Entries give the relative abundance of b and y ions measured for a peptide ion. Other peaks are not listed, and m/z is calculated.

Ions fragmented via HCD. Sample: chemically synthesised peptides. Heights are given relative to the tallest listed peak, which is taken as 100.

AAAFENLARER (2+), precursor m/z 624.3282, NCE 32
143.08 60 b2
175.12 100 y1
214.12 64 b3
304.16 17 y2
322.70 4 y5++
361.19 10 b4
379.72 65 y6++
444.24 11 y7++
460.26 4 y3
490.23 6 b5
517.77 27 y8++
531.30 11 y4
553.29 42 y9++
588.81 24 y10++
604.27 4 b6
644.38 7 y5
717.36 6 b7
758.43 13 y6
887.47 12 y7
944.49 11 b9
1034.54 6 y8
1073.54 33 b10
1105.57 4 y9

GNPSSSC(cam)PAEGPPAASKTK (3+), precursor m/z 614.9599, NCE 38
147.11 5 y1
172.07 28 b2
248.16 14 y2
351.71 14 y7++
356.16 4 b4
376.26 10 y3
400.24 40 y8++
428.75 7 y9++
463.29 20 y4
493.27 3 y10++
534.32 21 y5
577.31 22 y12++
605.36 17 y6
657.33 7 y13++
690.25 1 b7
702.41 100 y7
744.36 3 y15++
787.88 4 y16++
799.47 59 y8
836.40 6 y17++
856.49 66 y9
985.53 25 y10
1056.57 12 y11
1153.62 39 y12

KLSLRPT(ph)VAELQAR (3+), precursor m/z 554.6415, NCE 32
175.12 11 y1
242.19 6 b2
246.16 2 y2
299.71 2 b5++
329.22 1 b3
374.21 14 y3
438.74 1 b7++
487.30 15 y4
523.79 1 b9++
532.76 2 y9++
598.40 2 b5
610.81 3 y10++
616.34 11 y5
667.35 9 y11++
687.38 21 y6
710.87 100 y12++
767.41 75 y13++
786.45 25 y7
1064.51 4 y9

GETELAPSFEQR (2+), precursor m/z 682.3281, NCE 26
175.12 2 y1
187.07 5 b2
288.12 5 b3
303.18 3 y2
382.19 3 y6++
417.16 6 b4
432.22 2 y3
530.25 7 b5
589.30 1 y10++
601.28 14 b6
666.32 2 y5
763.37 100 y6
834.41 42 y7
947.49 16 y8
1076.54 4 y9
1177.58 1 y10

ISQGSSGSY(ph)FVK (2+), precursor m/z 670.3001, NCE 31
147.11 19 y1
201.12 12 b2
246.18 6 y2
329.18 2 b3
386.20 4 b4
393.25 11 y3
434.19 7 y7++
477.70 2 y8++
570.24 8 y10++
613.76 8 y11++
636.28 8 y4
723.31 14 y5
780.33 45 y6
867.36 45 y7
954.40 30 y8
1011.42 100 y9
1139.48 2 y10
1226.51 21 y11

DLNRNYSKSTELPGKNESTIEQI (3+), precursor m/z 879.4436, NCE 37
132.10 31 y1
229.12 13 b2
260.16 36 y2
389.20 8 y3
496.25 8 b8++
499.26 27 b4
539.77 21 b9++
590.29 8 b10++
613.31 59 b5
654.81 22 b11++
711.35 31 b12++
759.88 9 b13++
776.37 54 b6
788.39 12 b14++
852.44 17 b15++
863.40 100 b7
909.46 10 b16++
973.98 19 b17++
991.50 55 b8
1068.02 21 b19++
1078.53 9 b9
1124.56 9 b20++
1215.62 21 y11
1308.62 58 b11
1421.70 44 b12

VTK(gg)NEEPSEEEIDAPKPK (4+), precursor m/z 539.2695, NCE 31
147.11 4 y1
201.12 14 b2
235.16 5 y4++
244.17 27 y2
270.68 7 y5++
328.19 3 y6++
343.68 5 b5++
372.26 3 y3
384.73 4 y7++
408.20 7 b6++
443.26 4 b3
447.23 40 y12+++
449.26 3 y8++
469.31 30 y4
513.78 5 y9++
540.35 25 y5
557.30 3 b4
578.30 5 y10++
621.81 16 y11++
651.98 3 y16+++
655.38 43 y6
670.34 100 y12++
685.67 2 y17+++
686.35 17 b5
734.86 1 y13++
768.46 14 y7
815.39 11 b6
856.40 1 y15++
897.50 10 y8
1026.55 7 y9
1155.59 5 y10
1242.62 6 y11

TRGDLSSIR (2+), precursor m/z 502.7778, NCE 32
175.12 87 y1
258.16 14 b2
430.20 54 b4
452.25 13 y8++
462.27 19 y4
543.29 11 b5
575.35 79 y5
630.32 20 b6
690.38 10 y6
717.35 72 b7
747.40 100 y7
830.44 33 b8

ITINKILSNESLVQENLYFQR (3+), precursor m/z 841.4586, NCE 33
175.12 28 y1
215.14 28 b2
303.18 18 y2
450.25 42 y3
570.36 13 b5
607.34 12 b11++
613.31 59 y4
683.45 21 b6
726.39 17 y5
796.53 21 b7
840.44 49 y6
969.48 62 y7
1097.54 100 y8
1196.61 51 y9
1213.68 10 b11
1309.69 7 y10
1396.72 5 y11